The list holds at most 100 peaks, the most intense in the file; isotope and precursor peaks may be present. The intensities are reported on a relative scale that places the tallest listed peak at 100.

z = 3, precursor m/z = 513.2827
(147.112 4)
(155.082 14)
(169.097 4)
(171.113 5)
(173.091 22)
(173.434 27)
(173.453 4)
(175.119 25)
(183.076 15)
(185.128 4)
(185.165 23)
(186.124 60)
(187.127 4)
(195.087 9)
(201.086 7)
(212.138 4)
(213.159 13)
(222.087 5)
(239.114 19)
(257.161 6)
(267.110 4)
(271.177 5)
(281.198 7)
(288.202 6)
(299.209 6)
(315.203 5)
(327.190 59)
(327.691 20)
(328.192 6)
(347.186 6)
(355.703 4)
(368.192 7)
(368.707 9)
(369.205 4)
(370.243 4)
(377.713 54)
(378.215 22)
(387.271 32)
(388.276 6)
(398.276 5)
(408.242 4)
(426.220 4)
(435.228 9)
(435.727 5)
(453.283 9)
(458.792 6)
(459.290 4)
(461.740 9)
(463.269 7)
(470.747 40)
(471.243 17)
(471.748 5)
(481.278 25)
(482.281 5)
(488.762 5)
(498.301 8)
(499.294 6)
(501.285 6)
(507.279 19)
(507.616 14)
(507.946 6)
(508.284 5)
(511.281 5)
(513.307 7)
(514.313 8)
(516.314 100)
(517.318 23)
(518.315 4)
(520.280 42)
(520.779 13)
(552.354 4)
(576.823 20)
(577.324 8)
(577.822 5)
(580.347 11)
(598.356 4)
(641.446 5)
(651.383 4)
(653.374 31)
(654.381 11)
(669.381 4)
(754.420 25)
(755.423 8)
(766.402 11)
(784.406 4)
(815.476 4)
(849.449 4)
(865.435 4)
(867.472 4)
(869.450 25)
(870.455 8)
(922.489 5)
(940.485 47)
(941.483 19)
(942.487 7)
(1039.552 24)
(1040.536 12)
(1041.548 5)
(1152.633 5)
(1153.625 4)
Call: EAGKIVADTHEVLR, secure, 99%
Modified residues: none
Chemical formula: C66H112N20O22
Bonds covered: 11 of 13
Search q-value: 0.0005
Source protein: Methionine aminopeptidase (map1, Q18CI4)
Position in protein: 15-28
Protein's organism: Clostridioides difficile
Residues whose order the peaks leave open: E1-A2, G3-K4
Ion assignments:
ion	m/z
int(VA)	171.113
a2	173.091
y1	175.119
b2-H2O	183.076
int(IV-CO)	185.165
int(GK)	186.124
int(GK) isotope	187.127
b2	201.086
int(IV)	213.159
int(TH)	239.114
int(AGK)	257.161
int(HE)	267.110
y2-NH3	271.177
y2	288.202
int(GKI)	299.209
y5²⁺	327.190
y5²⁺ isotope	327.691
y5²⁺ 2nd isotope	328.192
b4-H2O	368.192
y6-H2O²⁺	368.707
y3-NH3	370.243
y6²⁺	377.713
y6²⁺ isotope	378.215
y3	387.271
y3 isotope	388.276
int(GKIV)	398.276
y7-H2O²⁺	426.220
y7²⁺	435.228
y7²⁺ isotope	435.727
y8-H2O²⁺	461.740
y8²⁺	470.747
b5-H2O	481.278
b5-H2O isotope	482.281
y4-H2O	498.301
parent-H2O³⁺	507.279
parent-H2O³⁺ isotope	507.616
parent-H2O³⁺ 2nd isotope	507.946
parent-H2O³⁺ 3rd isotope	508.284
y4	516.314
y4 isotope	517.318
y9²⁺	520.280
y9²⁺ isotope	520.779
y10²⁺	576.823
y10²⁺ isotope	577.324
y10²⁺ 2nd isotope	577.822
b6-H2O	580.347
b6	598.356
b7-H2O	651.383
y5	653.374
y5 isotope	654.381
y6	754.420
y6 isotope	755.423
b8-H2O	766.402
y7	869.450
y7 isotope	870.455
y8	940.485
y8 isotope	941.483
y8 2nd isotope	942.487
y9	1039.552
y10	1152.633

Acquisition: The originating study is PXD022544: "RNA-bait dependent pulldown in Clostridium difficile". Taxon: Clostridioides difficile 630. Conditions of this sample: strain: 630; material: cell lysate; extract: RNA-bait pull-down eluate (streptavidin beads). Proteins were subjected to digestion with trypsin. MS instrument: Orbitrap Fusion | fragmentation: HCD.